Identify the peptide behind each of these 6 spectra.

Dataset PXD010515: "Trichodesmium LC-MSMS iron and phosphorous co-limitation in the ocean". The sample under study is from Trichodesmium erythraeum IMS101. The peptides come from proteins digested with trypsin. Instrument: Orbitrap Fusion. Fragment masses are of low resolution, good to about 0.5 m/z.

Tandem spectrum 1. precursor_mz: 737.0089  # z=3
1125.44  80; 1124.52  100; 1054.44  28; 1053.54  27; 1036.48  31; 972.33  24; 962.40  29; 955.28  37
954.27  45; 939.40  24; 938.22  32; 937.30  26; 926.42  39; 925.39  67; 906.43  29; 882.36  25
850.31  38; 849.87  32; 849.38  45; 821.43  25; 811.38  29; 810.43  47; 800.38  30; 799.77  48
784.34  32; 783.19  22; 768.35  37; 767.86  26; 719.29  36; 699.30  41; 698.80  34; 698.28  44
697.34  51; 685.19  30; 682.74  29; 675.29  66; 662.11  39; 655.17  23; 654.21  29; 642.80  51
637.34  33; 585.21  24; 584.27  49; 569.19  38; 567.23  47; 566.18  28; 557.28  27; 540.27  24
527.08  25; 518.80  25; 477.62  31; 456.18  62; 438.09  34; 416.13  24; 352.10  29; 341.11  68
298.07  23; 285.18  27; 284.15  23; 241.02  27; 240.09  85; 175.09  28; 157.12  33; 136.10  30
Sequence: QQEGNDENGLAQDLLQN(+0.98)GHK (high)
Formula: C89H141N29O37; Calculated mass: 2208.0043 Da; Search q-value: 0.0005; Organism: Trichodesmium erythraeum; Observed mass: 2208.005 Da
Fragment ions:
284.15  y2+ +HK
341.11  y3+ +G
456.18  y4+ +N(+0.98)
584.27  y5+ +Q
697.34  y6+ +L
810.43  y7+ +L
925.39  y8+ +D
1053.54  y9+ +Q
1124.52  y10+ +A
557.28  b5+
972.33  b9+
642.80  b12++ +LAQ
566.18  y5-H2O+
240.09  b2-NH3+
540.27  b5-NH3+
654.21  b6-H2O+
783.19  b7-H2O+
585.21  y5+ 13C
811.38  y7+ 13C
926.42  y8+ 13C
1125.44  y10+ 13C

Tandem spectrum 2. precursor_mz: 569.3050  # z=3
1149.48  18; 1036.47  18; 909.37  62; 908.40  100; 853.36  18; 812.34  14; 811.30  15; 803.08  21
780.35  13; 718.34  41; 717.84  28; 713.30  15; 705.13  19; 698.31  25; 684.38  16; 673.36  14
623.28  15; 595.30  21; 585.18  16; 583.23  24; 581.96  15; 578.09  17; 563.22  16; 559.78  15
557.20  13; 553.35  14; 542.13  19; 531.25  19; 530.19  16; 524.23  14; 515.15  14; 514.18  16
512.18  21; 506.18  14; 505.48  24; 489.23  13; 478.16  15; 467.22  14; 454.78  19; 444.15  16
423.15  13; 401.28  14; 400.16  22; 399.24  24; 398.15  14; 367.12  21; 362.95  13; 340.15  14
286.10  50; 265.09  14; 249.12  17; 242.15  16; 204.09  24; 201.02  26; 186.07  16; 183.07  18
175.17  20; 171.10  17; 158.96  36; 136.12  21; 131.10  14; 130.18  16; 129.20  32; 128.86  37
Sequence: TGLGDILKPLN(+0.98)SEYGK (very high)
Formula: C76H124N18O26; Calculated mass: 1704.8934 Da; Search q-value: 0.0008; Organism: Trichodesmium erythraeum; Observed mass: 1704.893 Da
Fragment ions:
204.09  y2+ +GK
367.12  y3+ +Y
583.23  y5+ +SE
698.31  y6+ +N(+0.98)
811.30  y7+ +L
908.40  y8+ +P
454.78  y8++
1036.47  y9+ +K
718.34  y13++
803.08  y15++ +GL
158.96  b2+ +TG
444.15  b5+ +LGD
557.20  b6+ +I
780.35  b15++
129.20  y1-H2O+
186.07  y2-H2O+
478.16  y4-H2O+
553.35  b11-H2O++
563.22  parent-H2O+++
136.12  imm. Y
909.37  y8+ 13C

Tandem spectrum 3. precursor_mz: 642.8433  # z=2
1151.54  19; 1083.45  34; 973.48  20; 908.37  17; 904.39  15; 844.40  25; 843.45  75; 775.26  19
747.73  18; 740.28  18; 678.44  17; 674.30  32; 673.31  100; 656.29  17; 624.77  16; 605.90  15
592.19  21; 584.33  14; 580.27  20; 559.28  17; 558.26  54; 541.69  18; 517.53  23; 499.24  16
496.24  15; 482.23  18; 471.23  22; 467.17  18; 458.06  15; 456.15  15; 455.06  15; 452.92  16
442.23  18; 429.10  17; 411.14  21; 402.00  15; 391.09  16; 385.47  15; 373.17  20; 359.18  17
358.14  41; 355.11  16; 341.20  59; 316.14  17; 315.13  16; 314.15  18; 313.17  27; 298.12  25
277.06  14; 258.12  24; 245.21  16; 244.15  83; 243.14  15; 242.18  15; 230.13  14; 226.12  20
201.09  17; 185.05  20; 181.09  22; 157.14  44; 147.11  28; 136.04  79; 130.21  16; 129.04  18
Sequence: ALQEGLN(+0.98)SINPK (high); alternatively ALQEGLNSIN(+0.98)PK (very low)
Formula: C55H93N15O20; Calculated mass: 1283.6721 Da; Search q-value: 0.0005; Organism: Trichodesmium erythraeum; Observed mass: 1283.672 Da
Fragment ions for the first candidate:
147.11  y1+ +K
244.15  y2+ +P
358.14  y3+ +N
471.23  y4+ +I
558.26  y5+ +S
673.31  y6+ +N(+0.98)
843.45  y8+ +GL
185.05  b2+ +AL
313.17  b3+ +Q
442.23  b4+ +E
499.24  b5+ +G
129.04  y1-H2O+
226.12  y2-H2O+
656.29  y6-NH3+
1083.45  y10-NH3+
482.23  b5-NH3+
157.14  a2+
584.33  a6+
559.28  y5+ 13C
674.30  y6+ 13C
844.40  y8+ 13C

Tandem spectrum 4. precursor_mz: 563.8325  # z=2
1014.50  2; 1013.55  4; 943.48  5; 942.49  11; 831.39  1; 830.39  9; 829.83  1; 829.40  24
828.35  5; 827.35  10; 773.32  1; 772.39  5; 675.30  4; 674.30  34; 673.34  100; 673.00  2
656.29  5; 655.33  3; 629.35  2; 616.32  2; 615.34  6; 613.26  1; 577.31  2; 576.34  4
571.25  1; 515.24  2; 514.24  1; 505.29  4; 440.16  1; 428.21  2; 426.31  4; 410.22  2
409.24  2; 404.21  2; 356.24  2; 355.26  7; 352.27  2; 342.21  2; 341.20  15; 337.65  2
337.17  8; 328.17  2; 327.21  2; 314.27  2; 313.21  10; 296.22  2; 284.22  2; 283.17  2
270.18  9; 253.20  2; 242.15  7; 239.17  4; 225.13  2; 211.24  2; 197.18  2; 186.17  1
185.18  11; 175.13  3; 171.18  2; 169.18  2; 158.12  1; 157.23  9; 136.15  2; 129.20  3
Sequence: IALGVPATSAAR (very high)
Formula: C49H87N15O15; Calculated mass: 1125.6506 Da; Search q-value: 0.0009; Organism: Trichodesmium erythraeum; Observed mass: 1125.650 Da
Fragment ions:
175.13  y1+ +R
404.21  y4+ +SAA
505.29  y5+ +T
576.34  y6+ +A
673.34  y7+ +P
772.39  y8+ +V
829.40  y9+ +G
942.49  y10+ +L
1013.55  y11+ +A
185.18  b2+ +IA
355.26  b4+ +LG
655.33  y7-H2O+
656.29  y7-NH3+
270.18  a3+
327.21  a4+
426.31  a5+
157.23  a2+ or y1-H2O+
356.24  b4+ 13C
577.31  y6+ 13C
674.30  y7+ 13C
773.32  y8+ 13C
943.48  y10+ 13C
1014.50  y11+ 13C

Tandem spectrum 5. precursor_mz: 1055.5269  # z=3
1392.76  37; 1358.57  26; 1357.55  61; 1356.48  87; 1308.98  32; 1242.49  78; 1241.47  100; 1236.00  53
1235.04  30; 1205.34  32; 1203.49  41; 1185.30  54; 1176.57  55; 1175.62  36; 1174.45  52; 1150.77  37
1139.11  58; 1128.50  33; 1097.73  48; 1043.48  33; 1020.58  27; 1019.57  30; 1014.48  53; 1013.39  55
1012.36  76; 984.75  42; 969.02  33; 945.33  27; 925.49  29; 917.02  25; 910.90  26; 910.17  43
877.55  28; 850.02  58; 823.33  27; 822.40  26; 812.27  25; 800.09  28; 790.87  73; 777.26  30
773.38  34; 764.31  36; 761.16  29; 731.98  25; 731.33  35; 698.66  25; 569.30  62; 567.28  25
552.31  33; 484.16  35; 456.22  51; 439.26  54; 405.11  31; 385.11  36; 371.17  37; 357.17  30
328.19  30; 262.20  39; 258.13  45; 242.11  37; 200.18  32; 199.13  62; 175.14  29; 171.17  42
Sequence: VVEQLKPLLDKGDM(+15.99)IIDGGN(+0.98)SLYEDTER (high)
Formula: C136H222N34O50S; Calculated mass: 3163.5595 Da; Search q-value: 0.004; Organism: Trichodesmium erythraeum; Observed mass: 3163.559 Da
Fragment ions:
175.14  y1+ +R
405.11  y3+ +TE
812.27  y6+ +YED
925.49  y7+ +L
1012.36  y8+ +S
1241.47  y11+ +GGN(+0.98)
1356.48  y12+ +D
1235.04  y22++
823.33  y22+++
199.13  b2+ +VV
328.19  b3+ +E
456.22  b4+ +Q
569.30  b5+ +L
1019.57  b19++
552.31  b5-NH3+
171.17  a2+
1013.39  y8+ 13C
1242.49  y11+ 13C
1357.55  y12+ 13C

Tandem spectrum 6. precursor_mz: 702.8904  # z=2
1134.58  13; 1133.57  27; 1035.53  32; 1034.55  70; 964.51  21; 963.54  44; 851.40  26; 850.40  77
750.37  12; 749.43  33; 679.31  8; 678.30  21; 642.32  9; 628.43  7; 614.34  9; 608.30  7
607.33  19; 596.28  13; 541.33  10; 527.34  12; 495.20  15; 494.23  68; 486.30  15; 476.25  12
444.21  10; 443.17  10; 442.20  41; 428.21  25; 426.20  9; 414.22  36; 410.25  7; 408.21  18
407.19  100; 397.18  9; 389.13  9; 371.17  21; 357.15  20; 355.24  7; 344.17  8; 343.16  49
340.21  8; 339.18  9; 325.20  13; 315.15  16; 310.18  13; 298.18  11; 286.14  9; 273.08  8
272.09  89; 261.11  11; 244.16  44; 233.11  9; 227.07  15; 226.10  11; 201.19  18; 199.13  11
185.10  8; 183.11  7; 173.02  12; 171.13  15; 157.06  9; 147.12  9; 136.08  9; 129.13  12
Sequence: N(+0.98)GVVAITAAISPYK (very high)
Formula: C64H105N15O20; Calculated mass: 1403.7660 Da; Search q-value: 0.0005; Organism: Trichodesmium erythraeum; Observed mass: 1403.766 Da
Fragment ions:
147.12  y1+ +K
310.18  y2+ +Y
407.19  y3+ +P
494.23  y4+ +S
607.33  y5+ +I
678.30  y6+ +A
749.43  y7+ +A
850.40  y8+ +T
963.54  y9+ +I
1034.55  y10+ +A
1133.57  y11+ +V
173.02  b2+ +N(+0.98)G
272.09  b3+ +V
371.17  b4+ +V
442.20  b5+ +A
129.13  y1-H2O+
389.13  y3-H2O+
476.25  y4-H2O+
244.16  a3+
343.16  a4+
414.22  a5+
527.34  a6+
628.43  a7+
136.08  imm. Y
408.21  y3+ 13C
443.17  b5+ 13C
495.20  y4+ 13C
608.30  y5+ 13C
679.31  y6+ 13C
750.37  y7+ 13C
851.40  y8+ 13C
964.51  y9+ 13C
1035.53  y10+ 13C
1134.58  y11+ 13C